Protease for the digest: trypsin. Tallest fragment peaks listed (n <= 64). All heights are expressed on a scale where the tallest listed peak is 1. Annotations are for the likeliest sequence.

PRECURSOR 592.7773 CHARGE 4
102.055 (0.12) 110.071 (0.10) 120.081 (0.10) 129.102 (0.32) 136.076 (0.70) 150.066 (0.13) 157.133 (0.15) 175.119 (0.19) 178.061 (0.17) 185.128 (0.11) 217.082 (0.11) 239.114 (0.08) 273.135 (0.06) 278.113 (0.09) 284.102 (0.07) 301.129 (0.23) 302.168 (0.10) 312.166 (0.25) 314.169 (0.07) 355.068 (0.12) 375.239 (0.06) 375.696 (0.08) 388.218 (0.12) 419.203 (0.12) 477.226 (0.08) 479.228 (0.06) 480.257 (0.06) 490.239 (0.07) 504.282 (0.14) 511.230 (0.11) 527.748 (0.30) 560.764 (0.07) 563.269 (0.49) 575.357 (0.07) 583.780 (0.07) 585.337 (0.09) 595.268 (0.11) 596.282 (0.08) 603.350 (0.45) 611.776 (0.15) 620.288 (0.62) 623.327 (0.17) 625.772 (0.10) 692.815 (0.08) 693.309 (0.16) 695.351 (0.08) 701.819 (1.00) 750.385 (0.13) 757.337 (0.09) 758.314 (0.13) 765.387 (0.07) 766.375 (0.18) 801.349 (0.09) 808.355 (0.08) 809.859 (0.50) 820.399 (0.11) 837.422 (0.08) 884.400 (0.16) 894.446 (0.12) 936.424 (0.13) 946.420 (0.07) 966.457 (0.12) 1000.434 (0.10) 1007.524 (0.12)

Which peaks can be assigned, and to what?
102.055 is imm E; 120.081 is imm F; 136.076 is imm Y; 175.119 is y1; 217.082 is SE internal; 278.113 is YN internal; 312.166 is y4^2+; 375.239 is b3; 375.696 is b6^2+; 477.226 is y7^2+; 504.282 is b4; 511.230 is y12^3+; 527.748 is y8^2+; 563.269 is y9^2+; 575.357 is a5; 585.337 is b5-H2O; 603.350 is b5; 611.776 is y10-NH3^2+; 620.288 is y10^2+; 623.327 is y4; 692.815 is y11-H2O^2+; 693.309 is y11-NH3^2+; 701.819 is y11^2+; 750.385 is b6; 757.337 is y12-H2O^2+; 801.349 is y13-NH3^2+; 808.355 is y6-NH3; 809.859 is y13^2+; 820.399 is b7-NH3; 837.422 is b7; 936.424 is y7-NH3; 966.457 is b8

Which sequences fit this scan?
KFVEVM(+15.99)SEYNATQSDYRER (prob. 99%)

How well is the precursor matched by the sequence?
Computed m/z 592.7773, giving 0.0 ppm error.

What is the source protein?
Syntaxin-1A (Stx1a, O35526), residues 126 to 144.

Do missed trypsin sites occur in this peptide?
After K1 and R17; 2 in total.

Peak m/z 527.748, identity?
The ion at m/z 527.748 is y8^2+, corresponding to the last 8 residues (TQSDYRER), charge 2+.